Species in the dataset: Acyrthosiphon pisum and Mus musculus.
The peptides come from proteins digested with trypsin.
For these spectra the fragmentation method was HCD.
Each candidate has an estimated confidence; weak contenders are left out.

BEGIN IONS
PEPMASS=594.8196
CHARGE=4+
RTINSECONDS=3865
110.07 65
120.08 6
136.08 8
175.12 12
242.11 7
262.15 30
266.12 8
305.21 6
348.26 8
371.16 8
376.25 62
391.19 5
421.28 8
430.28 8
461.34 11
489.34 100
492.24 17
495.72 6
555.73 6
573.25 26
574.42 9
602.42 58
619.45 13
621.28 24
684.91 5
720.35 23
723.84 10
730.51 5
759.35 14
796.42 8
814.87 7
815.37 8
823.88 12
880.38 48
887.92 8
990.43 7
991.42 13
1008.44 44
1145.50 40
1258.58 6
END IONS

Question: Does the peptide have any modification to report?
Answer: Yes, specifically a TMTpro tag on K4 and carbamidomethylation on C12.

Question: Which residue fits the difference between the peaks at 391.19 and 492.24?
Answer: Peak-to-peak difference 101.05; matches threonine (T), residue mass 101.05.

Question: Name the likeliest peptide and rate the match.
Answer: ALLK(tmtpro)EASTIHQC(cam)VETESR
Chance of being right: 0.99

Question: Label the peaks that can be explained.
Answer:
m/z 110.07: H immonium
m/z 880.38: y7
m/z 1008.44: y8
m/z 1145.50: y9
m/z 262.15: y2
m/z 573.25: y9++
m/z 621.28: y5
m/z 720.35: y6
m/z 492.24: y4
m/z 759.35: y13++
m/z 991.42: y8-NH3
m/z 823.88: y14++
m/z 175.12: y1
m/z 723.84: y12++
m/z 815.37: y14-NH3++
m/z 430.28: b5++
m/z 421.28: b5-H2O++
m/z 266.12: internal-HQ
m/z 990.43: y8-H2O
m/z 814.87: y14-H2O++
m/z 495.72: y8-H2O++
m/z 305.21: whole tag
m/z 1258.58: y10
m/z 684.91: b10++
m/z 730.51: b4
m/z 391.19: y3